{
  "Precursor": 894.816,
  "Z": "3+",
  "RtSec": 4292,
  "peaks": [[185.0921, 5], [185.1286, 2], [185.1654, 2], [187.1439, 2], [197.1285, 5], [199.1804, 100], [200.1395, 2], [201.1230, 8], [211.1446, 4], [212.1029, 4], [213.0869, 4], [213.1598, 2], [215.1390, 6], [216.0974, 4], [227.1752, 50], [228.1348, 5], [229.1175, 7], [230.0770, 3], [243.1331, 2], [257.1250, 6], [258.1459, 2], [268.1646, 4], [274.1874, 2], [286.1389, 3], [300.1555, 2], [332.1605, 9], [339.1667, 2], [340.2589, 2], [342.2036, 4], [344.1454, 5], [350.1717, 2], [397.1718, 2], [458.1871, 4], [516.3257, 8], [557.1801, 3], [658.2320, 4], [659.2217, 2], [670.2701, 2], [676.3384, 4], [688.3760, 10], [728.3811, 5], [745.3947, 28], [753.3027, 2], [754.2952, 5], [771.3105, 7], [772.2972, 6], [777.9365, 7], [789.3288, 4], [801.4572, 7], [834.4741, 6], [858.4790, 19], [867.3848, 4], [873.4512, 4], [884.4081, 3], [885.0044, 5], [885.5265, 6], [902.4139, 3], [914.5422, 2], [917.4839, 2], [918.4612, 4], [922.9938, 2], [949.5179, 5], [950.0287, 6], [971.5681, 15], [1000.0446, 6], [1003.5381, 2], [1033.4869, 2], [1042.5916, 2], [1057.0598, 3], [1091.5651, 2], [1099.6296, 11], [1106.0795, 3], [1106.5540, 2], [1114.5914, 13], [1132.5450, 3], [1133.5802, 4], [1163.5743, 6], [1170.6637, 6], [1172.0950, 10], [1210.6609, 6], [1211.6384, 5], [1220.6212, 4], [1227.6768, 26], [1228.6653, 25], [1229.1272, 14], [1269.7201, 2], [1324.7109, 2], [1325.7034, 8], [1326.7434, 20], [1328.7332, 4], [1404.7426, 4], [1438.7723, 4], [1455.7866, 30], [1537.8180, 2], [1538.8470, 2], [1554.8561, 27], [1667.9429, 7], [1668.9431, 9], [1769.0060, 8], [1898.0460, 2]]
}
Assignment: IILDDNTETIVEVQQLLGD(+57.02)NKVR - 90%
Mods: carbamidomethylation on D19 | Elemental formula: C115H196N32O41 | Explained intensity: 66% | Protein match: ATP synthase subunit beta, chloroplastic (atpB, A0T0D2) | Organism: Phaeodactylum tricornutum
Fragment assignments: 185.1654 = int IV-CO; 187.1439 = int TI-CO; 197.1285 = int TI-H2O; 199.1804 = a2; 200.1395 = int VQ-CO; 201.1230 = int LD-CO; 213.1598 = int IV; 215.1390 = int TI; 216.0974 = int NT; 227.1752 = b2; 228.1348 = int VQ; 229.1175 = int LD; 230.0770 = int DN; 257.1250 = int QQ; 274.1874 = y2; 340.2589 = b3; 342.2036 = int ILD; 344.1454 = int LDD; 458.1871 = int LDDN; 516.3257 = y4; 688.3760 = y5; 728.3811 = y6-NH3; 745.3947 = y6; 777.9365 = y13++; 834.4741 = y14++; 858.4790 = y7; 885.0044 = y15++; 949.5179 = y16++; 971.5681 = y8; 1000.0446 = y17++; 1057.0598 = y18++; 1099.6296 = y9; 1106.0795 = y19-NH3++; 1114.5914 = y19++; 1163.5743 = y20-NH3++; 1172.0950 = y20++; 1210.6609 = y10-NH3; 1227.6768 = y10; 1326.7434 = y11; 1438.7723 = y12-NH3; 1537.8180 = y13-NH3; 1554.8561 = y13; 1667.9429 = y14; 1668.9431 = y14 isotope; 1769.0060 = y15; 1898.0460 = y16

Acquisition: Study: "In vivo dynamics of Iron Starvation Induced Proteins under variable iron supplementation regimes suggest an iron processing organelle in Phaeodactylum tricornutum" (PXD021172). Species sampled: Phaeodactylum tricornutum. Conditions of this sample: material: cells. The peptides come from proteins digested with trypsin. Tandem mass spectra were obtained on Q Exactive Plus.